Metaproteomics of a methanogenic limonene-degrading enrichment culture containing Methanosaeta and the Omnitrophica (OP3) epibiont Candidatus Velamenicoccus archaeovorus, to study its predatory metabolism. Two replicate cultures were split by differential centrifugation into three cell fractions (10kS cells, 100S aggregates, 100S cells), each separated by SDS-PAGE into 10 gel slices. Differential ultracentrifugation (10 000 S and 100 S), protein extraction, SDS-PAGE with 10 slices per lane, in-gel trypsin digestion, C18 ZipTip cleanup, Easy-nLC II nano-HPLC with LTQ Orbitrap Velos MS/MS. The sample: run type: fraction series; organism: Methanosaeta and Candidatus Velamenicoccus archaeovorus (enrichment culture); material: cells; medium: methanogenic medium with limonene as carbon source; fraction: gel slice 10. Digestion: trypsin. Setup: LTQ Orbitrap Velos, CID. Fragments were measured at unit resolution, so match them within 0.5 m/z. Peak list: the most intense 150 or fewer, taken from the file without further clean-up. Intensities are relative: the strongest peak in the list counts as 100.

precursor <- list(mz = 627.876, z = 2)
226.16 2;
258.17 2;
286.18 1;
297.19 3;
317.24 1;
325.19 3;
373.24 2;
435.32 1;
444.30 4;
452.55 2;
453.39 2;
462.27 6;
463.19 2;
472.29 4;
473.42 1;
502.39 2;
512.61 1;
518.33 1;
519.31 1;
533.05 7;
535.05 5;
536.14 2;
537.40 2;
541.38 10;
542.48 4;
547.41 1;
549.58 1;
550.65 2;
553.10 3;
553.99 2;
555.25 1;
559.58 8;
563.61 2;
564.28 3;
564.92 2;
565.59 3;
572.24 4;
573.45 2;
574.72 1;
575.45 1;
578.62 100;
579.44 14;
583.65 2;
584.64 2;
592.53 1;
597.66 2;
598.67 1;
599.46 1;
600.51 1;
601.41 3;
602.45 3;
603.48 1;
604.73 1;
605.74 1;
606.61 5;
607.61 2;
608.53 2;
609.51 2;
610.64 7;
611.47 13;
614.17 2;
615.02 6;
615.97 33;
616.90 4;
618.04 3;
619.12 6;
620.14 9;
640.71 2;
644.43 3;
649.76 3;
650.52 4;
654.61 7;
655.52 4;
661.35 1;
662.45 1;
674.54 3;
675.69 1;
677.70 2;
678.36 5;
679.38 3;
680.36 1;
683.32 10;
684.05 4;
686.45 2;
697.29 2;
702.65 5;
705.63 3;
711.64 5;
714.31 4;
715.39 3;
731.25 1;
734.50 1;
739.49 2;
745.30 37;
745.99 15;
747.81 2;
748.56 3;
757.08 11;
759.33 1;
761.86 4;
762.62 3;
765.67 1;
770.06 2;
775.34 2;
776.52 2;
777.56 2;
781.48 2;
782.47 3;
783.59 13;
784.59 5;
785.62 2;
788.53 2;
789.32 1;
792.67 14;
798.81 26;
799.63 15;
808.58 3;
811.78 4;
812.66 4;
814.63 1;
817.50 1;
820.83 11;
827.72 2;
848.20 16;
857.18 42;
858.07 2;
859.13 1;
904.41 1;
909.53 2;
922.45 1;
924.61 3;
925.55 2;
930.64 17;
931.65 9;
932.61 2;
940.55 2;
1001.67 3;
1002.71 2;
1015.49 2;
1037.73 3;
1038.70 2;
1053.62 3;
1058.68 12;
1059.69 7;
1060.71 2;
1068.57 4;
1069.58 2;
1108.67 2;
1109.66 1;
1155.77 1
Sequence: VPGAFEIPLLAK (99%)
Mods: none
Elemental formula: C61H99N13O15
Monoisotopic mass: 1253.7384 Da
Explained intensity: 29%
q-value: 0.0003
Precursor neutral mass: 1253.737 Da
Matched peaks: 578.62 = y11++, 930.64 = y8, 783.59 = y7, 1058.68 = y10, 541.38 = y5, 931.65 = y8 iso1, 654.61 = y6, 1059.69 = y10 iso1, 784.59 = y7 iso1, 655.52 = y6 iso1, 472.29 = b5, 542.48 = y5 iso1, 325.19 = b4, 924.61 = b9, 1001.67 = y9, 297.19 = a4, 601.41 = b6, 1037.73 = b10, 1108.67 = b11, 226.16 = a3, 1002.71 = y9 iso1, 686.45 = a7, 1038.70 = b10 iso1, 925.55 = b9 iso1, 473.42 = b5 iso1, 1109.66 = b11 iso1